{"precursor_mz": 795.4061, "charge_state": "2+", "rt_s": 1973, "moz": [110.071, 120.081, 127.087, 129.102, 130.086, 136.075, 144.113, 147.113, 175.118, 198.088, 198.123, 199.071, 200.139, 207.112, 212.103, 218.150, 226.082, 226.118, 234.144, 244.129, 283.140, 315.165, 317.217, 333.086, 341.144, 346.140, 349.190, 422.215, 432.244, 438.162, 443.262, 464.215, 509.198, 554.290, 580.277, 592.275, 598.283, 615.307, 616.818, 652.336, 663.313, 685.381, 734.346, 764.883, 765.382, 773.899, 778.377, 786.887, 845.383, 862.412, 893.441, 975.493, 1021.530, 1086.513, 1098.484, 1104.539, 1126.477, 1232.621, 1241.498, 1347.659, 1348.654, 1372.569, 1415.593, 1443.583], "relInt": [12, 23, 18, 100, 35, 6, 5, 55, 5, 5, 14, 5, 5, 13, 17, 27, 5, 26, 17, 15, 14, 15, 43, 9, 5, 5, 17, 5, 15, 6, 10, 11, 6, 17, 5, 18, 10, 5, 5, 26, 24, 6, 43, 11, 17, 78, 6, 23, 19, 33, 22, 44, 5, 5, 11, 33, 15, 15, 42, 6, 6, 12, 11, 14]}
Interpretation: K[Carbamyl]ADKEIQAAC[Carbamidomethyl]DGLK
Confidence in the match: about even
Lower-ranked matches: KADK[Carbamyl]EIQAAC[Carbamidomethyl]DGLK (less likely); [Carbamyl]-KADKEIQAAC[Carbamidomethyl]DGLK (less likely)
Localization is not certain.
Protein: Cystatin domain-containing protein (DPMN_051146, A0A9D4CI23)
Neutral mass: 1588.798 Da
Matched peaks, assuming the first:
y1 +K: 147.113
y3 +GL: 317.217
y4 +D: 432.244
y5 +C[Carbamidomethyl]: 592.275
y6 +A: 663.313
y7 +A: 734.346
y8 +Q: 862.412
y9 +I: 975.493
y10 +E: 1104.539
y11 +K: 1232.621
y11 2+: 616.818
y12 +D: 1347.659
b5: 615.307
y1-H2O: 129.102
y1-NH3: 130.086
y8-NH3: 845.383
y10-H2O: 1086.513
b2-NH3: 226.118
b3-NH3: 341.144
b5-NH3: 598.283
a1: 144.113
precursor-NH3 2+: 786.887
int DK: 244.129
int ADK: 315.165
int C[Carbamidomethyl]DG: 333.086
y12 13C: 1348.654

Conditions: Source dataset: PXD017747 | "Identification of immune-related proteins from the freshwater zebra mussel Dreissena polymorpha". Sample: Dreissena polymorpha. Proteins were proteolysed with trypsin. These spectra were measured on Q Exactive HF.